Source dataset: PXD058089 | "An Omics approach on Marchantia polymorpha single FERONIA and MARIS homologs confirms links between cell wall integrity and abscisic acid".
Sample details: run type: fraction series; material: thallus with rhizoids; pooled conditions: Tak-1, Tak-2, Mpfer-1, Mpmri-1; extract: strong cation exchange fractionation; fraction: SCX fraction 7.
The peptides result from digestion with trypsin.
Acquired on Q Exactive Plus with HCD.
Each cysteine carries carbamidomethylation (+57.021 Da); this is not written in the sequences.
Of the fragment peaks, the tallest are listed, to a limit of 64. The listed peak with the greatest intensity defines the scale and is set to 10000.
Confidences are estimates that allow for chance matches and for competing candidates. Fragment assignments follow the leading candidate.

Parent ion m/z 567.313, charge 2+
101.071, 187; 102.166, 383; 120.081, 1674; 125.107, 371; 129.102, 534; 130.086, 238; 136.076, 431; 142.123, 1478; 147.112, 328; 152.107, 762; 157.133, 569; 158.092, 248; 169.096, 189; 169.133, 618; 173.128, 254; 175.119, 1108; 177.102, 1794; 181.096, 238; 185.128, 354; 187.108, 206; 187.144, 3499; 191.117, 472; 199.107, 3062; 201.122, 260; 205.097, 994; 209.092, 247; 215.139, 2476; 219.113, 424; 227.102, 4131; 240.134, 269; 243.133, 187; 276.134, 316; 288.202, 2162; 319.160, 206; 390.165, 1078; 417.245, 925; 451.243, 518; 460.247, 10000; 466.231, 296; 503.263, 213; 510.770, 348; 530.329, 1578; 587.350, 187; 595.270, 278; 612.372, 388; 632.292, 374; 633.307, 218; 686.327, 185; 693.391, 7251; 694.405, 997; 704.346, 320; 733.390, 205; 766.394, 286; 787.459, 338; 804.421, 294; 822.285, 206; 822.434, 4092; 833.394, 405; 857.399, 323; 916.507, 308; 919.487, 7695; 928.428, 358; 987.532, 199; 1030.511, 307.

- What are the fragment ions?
  175.119 y1
288.202 y2
417.245 y3
530.329 y4
693.391 y5
822.434 y6
919.487 y7
460.247 y7(2+)
510.770 y8(2+)
215.139 b2
158.092 y1-NH3
804.421 y6-H2O
451.243 y7-H2O(2+)
187.144 a2
181.096 internal TP-H2O
199.107 internal TP
209.092 internal PE-H2O
227.102 internal PE
243.133 internal LE
390.165 internal PEY
632.292 internal PEYLE
136.076 immonium Y

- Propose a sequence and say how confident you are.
  LTPEYLELR (prob. 0.99)

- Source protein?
  Band 7 domain-containing protein (AXG93_1793s1200, A0A176WG14), residues 335 to 343 (shared; other genes: 1).

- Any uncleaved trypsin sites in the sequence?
  There are none.